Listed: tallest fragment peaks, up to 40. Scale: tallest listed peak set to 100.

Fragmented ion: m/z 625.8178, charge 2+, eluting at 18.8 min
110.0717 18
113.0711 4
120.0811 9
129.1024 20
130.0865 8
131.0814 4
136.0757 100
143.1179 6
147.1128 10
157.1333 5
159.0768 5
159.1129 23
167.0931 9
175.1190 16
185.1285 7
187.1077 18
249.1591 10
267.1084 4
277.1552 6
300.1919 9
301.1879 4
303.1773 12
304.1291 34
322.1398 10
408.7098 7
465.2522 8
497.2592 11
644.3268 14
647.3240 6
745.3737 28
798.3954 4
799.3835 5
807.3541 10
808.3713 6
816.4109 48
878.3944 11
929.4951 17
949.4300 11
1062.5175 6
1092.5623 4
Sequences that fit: {"GTYLATFH(cam)QR": "highly likely, 90%"}
Modified residues: carbamidomethylation on H8
Calculated monoisotopic mass: 1249.6204 Da
Share of listed intensity explained: 70%
Cleavages seen: 8 of 9
Protein: Eukaryotic translation initiation factor 3 subunit B (EIF3B, P55884)
Protein positions: 346-355
Species: Homo sapiens
Measured neutral mass: 1249.621 Da
Order not fixed by the main ion series: G1-T2
Ions assigned: 136.08 (imm. Y), 816.41 (y6), 304.13 (b3-H2O), 745.37 (y5), 110.07 (imm. H), 929.50 (y7), 175.12 (y1), 644.33 (y4), 303.18 (y2), 497.26 (y3), 249.16 (internal YL-CO), 322.14 (b3), 120.08 (imm. F), 465.25 (y7++), 185.13 (internal LA), 408.71 (y6++), 277.16 (internal YL), 799.38 (y6-NH3), 157.13 (internal LA-CO), 159.08 (b2), 131.08 (a2), 1092.56 (y8), 798.40 (y6-H2O)

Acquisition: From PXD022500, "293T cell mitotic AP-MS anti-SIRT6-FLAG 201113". organism=Homo sapiens. The proteins had been digested by trypsin. The measurements used Q Exactive HF as the mass spectrometer and HCD for fragmentation.